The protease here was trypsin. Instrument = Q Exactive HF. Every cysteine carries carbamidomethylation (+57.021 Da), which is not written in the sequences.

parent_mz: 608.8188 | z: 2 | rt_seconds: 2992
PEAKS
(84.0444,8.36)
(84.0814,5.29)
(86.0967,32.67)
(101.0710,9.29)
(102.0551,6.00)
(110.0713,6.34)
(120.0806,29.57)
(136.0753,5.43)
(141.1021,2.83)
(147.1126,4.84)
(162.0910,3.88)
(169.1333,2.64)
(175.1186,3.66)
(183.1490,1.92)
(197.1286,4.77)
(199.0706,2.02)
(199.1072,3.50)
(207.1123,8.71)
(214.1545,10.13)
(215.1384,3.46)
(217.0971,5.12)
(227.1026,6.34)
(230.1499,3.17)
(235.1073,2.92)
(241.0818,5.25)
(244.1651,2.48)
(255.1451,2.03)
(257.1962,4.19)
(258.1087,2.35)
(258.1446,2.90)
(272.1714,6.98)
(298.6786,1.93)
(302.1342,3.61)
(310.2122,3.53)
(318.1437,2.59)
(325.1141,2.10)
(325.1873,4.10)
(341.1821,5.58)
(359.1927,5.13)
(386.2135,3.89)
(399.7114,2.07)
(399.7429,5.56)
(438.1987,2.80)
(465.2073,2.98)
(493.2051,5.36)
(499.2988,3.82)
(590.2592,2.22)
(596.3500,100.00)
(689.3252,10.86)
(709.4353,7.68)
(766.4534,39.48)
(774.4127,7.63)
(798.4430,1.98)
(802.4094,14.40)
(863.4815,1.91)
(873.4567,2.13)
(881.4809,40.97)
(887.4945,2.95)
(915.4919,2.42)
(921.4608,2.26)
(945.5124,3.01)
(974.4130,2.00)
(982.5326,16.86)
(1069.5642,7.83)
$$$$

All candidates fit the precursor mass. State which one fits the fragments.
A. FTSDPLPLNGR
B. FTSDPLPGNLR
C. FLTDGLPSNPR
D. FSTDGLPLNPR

D
b and y ions that find a matching peak: 4 for A, 4 for B, 4 for C and 12 for D.

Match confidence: 0.99
Peaks accounted for:
175.12 → y1
272.17 → y2
386.21 → y3
499.30 → y4
596.35 → y5
298.68 → y5²⁺
709.44 → y6
766.45 → y7
881.48 → y8
982.53 → y9
1069.56 → y10
235.11 → b2
255.15 → y2-NH3
217.10 → b2-H2O
318.14 → b3-H2O
207.11 → a2
325.19 → int PLN
86.10 → Imm-L/I
120.08 → Imm-F